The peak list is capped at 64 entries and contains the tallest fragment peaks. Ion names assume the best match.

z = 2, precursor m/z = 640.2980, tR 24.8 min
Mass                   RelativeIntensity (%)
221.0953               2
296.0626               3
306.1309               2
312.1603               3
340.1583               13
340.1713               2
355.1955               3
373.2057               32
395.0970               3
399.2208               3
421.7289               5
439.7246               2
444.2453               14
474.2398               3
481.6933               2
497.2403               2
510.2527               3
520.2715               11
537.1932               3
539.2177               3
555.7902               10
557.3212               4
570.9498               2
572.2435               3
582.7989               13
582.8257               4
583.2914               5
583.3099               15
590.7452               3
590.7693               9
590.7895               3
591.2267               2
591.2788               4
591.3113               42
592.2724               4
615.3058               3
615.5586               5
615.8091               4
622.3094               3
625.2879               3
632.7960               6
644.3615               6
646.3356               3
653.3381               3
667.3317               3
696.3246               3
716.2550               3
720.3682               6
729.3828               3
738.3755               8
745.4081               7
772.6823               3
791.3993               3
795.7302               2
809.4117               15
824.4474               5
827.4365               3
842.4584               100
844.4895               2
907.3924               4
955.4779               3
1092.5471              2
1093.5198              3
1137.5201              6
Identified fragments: 296.0626 is int. S[+79.9663]Q | 340.1583 is b(4)-H3PO4 | 355.1955 is y(3)-H2O | 373.2057 is y(3) | 399.2208 is int. PTSL | 421.7289 is y(8)²⁺ | 444.2453 is y(4) | 520.2715 is y(10)-H3PO4²⁺ | 555.7902 is y(11)-H3PO4²⁺ | 557.3212 is y(5) | 591.3113 is parent-H3PO4²⁺ | 625.2879 is b(7)-H3PO4 | 644.3615 is y(6) | 738.3755 is b(8)-H3PO4 | 745.4081 is y(7) | 809.4117 is b(9)-H3PO4 | 824.4474 is y(8)-H2O | 842.4584 is y(8) | 907.3924 is b(9) | 1137.5201 is y(10)
Putative peptide: AAS[+79.9663]QPTSLAPEK
Assignment confidence: very high
Not ruled out: none found
Mods: phosphorylation on S3 | Calculated mass: 1278.5857 Da | Bonds covered: 7 of 11 | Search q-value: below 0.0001 | Source protein: Membrane-bound acylglycerophosphatidylinositol O-acyltransferase MBOAT7 (MBOAT7, Q96N66) | Protein's organism: Homo sapiens

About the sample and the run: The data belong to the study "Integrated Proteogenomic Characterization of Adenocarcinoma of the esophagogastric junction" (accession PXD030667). The origin of the sample is Homo sapiens. Enzyme: trypsin. Recorded on autoflex.